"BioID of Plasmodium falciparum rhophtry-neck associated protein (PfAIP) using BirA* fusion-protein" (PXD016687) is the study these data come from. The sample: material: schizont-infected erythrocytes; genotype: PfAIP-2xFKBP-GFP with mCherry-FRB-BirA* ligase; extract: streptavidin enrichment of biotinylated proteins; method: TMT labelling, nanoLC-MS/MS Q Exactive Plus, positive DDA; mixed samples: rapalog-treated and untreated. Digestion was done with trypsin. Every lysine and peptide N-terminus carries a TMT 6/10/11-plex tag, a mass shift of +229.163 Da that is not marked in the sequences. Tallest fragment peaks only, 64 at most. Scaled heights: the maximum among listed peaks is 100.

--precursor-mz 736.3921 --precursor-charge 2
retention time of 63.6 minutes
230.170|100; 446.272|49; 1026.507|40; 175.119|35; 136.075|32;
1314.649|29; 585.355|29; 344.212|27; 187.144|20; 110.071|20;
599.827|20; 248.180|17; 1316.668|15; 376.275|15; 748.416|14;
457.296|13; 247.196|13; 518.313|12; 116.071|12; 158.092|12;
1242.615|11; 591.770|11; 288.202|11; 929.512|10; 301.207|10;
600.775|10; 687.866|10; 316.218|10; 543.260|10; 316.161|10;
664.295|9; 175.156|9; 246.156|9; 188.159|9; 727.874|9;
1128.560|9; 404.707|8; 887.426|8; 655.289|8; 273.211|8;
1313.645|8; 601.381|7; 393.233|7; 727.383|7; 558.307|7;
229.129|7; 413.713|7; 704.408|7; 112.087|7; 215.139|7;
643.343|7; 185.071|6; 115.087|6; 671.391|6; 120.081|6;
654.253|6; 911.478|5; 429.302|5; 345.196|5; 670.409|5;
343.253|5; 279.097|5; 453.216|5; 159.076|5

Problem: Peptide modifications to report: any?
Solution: None to report.

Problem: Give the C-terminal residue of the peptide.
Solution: R, arginine.

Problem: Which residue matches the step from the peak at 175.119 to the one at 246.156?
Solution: Observed difference: 71.037. Matching residue: alanine (A). Residue mass: 71.037.

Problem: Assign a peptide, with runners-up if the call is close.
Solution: {"NLQYYDLSAR": "very strong"}

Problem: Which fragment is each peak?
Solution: 175.12: y1, 246.16: y2, 446.27: y4, 887.43: y7, 1128.56: y9, 344.21: b1, 457.30: b2, 585.36: b3, 748.42: b4, 911.48: b5, 1026.51: b6, 158.09: y1-NH3, 229.13: y2-NH3, 316.16: y3-NH3, 316.22: a1, 429.30: a2, 727.38: p-H2O²⁺, 727.87: p-NH3²⁺, 112.09: Imm-R-NH3, 136.08: Imm-Y, 230.17: whole tag

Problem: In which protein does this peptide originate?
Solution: GTP-binding nuclear protein Ran (P38545), residues 142 to 151.